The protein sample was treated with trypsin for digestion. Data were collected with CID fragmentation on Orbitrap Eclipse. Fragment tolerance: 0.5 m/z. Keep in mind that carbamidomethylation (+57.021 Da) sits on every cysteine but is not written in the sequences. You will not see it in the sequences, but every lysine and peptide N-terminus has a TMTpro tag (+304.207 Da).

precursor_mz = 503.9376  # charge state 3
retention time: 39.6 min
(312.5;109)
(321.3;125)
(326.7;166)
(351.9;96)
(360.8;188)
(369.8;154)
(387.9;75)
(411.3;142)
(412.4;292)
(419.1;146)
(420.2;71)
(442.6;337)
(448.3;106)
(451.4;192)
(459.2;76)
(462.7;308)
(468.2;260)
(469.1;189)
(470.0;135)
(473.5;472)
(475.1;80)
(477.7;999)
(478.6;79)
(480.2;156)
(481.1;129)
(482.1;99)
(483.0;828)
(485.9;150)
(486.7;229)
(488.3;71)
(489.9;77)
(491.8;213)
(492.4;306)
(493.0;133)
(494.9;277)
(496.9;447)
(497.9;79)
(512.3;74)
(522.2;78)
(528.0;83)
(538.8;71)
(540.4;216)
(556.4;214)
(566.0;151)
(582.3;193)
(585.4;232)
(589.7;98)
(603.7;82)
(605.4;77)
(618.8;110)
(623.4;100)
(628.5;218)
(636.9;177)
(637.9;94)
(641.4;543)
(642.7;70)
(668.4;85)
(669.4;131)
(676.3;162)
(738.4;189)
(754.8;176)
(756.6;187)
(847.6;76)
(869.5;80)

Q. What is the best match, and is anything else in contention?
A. YNSSLTEHVR, probability 99%

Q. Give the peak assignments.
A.
321.3	y5++
411.3	y3+
468.2	b1+
485.9	b6++
540.4	y4+
582.3	b2+
618.8	b8++
641.4	y5+ or a3+
668.4	b9++
669.4	b3+
756.6	b4+
869.5	b5+

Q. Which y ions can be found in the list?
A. y3, y4 and y5.

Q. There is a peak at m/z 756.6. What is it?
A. m/z 756.6 is due to b4+, that is, the first 4 residues (YNSS), charge 1+.

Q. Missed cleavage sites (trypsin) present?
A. None were missed.